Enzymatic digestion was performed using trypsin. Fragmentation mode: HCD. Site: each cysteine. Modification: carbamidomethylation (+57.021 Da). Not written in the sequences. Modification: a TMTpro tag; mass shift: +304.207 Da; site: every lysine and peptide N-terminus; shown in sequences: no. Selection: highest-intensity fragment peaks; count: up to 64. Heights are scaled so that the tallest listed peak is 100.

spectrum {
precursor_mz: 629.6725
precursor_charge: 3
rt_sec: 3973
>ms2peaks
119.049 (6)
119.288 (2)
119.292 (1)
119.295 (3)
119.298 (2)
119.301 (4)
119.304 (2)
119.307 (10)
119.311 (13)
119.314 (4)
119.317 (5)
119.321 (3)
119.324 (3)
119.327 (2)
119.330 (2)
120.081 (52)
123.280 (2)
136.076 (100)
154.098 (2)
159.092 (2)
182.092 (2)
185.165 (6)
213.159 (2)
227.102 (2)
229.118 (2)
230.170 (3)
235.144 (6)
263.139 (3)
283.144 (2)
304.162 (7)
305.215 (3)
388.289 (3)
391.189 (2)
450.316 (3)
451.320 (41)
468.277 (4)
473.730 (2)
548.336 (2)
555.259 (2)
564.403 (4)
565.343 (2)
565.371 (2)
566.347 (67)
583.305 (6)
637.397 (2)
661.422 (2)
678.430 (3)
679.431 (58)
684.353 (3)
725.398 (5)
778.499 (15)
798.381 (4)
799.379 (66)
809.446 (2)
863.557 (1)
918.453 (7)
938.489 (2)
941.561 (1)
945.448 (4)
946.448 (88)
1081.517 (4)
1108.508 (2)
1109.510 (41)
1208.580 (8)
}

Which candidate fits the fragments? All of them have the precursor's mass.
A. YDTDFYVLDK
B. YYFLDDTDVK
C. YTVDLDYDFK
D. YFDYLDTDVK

The answer is A. How many b and y ions match? 12 for A, 2 for B, 2 for C and 2 for D.

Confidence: near certain, 99%
Assignments: 136.076: imm Y, 946.448: b5, 566.347: y2, 799.379: b4, 679.431: y3, 120.081: imm F, 451.320: y1, 1109.510: b6, 778.499: y4, 1208.580: b7, 918.453: a5, 235.144: int YV-CO, 583.305: b2, 185.165: int VL-CO, 1081.517: a6, 468.277: b1, 305.215: intact tag, 684.353: b3, 263.139: int YV, 213.159: int VL, 229.118: int LD, 548.336: y2-H2O, 661.422: y3-H2O, 941.561: y5